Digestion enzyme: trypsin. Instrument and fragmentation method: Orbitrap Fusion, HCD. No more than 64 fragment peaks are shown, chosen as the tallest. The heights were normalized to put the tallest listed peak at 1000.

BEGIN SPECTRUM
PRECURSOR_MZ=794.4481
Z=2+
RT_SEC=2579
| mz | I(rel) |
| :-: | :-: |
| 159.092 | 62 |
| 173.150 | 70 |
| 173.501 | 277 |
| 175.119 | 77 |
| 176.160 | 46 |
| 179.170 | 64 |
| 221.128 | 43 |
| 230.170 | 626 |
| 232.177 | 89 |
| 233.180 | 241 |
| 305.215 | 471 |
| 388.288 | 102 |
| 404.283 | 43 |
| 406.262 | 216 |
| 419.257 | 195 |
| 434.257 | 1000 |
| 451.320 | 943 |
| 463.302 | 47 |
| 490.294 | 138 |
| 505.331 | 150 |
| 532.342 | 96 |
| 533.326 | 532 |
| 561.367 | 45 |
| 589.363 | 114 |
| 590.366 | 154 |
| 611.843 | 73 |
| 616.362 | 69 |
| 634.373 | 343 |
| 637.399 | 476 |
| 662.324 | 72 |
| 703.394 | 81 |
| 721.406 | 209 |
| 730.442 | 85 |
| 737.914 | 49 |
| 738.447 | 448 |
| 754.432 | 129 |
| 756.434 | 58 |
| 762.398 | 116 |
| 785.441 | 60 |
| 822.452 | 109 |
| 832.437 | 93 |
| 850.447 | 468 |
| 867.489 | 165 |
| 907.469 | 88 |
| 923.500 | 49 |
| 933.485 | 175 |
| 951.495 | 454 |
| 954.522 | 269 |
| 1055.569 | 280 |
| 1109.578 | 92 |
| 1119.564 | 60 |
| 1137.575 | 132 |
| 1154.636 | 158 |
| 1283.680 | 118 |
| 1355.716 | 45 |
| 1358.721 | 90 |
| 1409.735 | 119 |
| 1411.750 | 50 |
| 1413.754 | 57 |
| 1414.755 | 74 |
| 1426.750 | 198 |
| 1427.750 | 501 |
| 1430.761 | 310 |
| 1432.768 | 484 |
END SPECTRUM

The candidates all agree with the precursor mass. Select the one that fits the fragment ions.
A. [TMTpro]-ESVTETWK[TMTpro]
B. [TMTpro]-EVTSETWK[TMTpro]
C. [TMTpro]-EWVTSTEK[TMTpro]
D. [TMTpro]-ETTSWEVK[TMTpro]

[TMTpro]-EVTSETWK[TMTpro], candidate B.

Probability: 0.99
Fragment matches: {"imm. W": 159.092, "intact tag": 305.215, "a1": 406.262, "b1": 434.257, "y1": 451.320, "a2": 505.331, "b2": 533.326, "b3-H2O": 616.362, "b3": 634.373, "y2": 637.399, "b4-H2O": 703.394, "b4": 721.406, "y3": 738.447, "precursor-H2O^2": 785.441, "a5": 822.452, "b5-H2O": 832.437, "b5": 850.447, "y4": 867.489, "a6": 923.500, "b6-H2O": 933.485, "b6": 951.495, "y5": 954.522, "y6": 1055.569, "a7": 1109.578, "b7-H2O": 1119.564, "b7": 1137.575, "y7": 1154.636}